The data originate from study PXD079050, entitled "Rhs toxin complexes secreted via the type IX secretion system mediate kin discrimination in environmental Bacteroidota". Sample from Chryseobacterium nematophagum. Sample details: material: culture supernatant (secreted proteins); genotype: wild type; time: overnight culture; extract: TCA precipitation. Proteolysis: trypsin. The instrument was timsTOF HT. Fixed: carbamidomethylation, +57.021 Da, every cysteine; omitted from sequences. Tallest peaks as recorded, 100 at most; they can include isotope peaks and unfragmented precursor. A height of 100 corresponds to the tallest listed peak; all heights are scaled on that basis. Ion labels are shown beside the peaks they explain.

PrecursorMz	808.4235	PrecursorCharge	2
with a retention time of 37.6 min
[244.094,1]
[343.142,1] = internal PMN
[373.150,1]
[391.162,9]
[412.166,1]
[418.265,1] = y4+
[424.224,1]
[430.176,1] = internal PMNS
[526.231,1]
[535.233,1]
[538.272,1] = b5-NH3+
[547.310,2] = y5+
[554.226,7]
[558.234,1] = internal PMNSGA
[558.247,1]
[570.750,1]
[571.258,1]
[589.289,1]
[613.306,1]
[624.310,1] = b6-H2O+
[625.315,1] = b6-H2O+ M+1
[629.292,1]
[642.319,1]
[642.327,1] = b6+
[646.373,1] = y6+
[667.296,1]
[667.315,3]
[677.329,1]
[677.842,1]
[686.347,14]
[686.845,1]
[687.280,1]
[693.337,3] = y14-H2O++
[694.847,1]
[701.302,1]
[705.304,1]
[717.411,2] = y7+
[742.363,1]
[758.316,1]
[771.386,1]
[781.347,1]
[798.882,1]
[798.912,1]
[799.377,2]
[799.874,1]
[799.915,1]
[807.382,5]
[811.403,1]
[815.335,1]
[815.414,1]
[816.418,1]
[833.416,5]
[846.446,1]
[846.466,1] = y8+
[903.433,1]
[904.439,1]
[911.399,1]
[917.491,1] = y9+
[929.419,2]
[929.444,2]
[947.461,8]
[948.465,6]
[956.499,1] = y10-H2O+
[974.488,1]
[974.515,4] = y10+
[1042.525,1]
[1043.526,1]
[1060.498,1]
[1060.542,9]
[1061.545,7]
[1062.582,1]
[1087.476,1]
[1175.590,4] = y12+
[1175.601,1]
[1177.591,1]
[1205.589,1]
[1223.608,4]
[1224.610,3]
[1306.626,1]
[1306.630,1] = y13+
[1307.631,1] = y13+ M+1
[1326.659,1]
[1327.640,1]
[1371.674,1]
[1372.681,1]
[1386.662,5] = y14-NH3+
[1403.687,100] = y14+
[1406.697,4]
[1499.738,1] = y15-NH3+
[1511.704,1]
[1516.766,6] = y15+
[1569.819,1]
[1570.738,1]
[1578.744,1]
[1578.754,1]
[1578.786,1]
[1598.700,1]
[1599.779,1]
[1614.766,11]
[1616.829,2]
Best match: VLPMNSGAEAVETAVK
Probability: 0.90
Mass error: +2.3 ppm
Share of listed intensity explained: 48%
Protein match: ornithine aminotransferase (rocD, A0A3M7TM28)
Observed mass: 1614.832 Da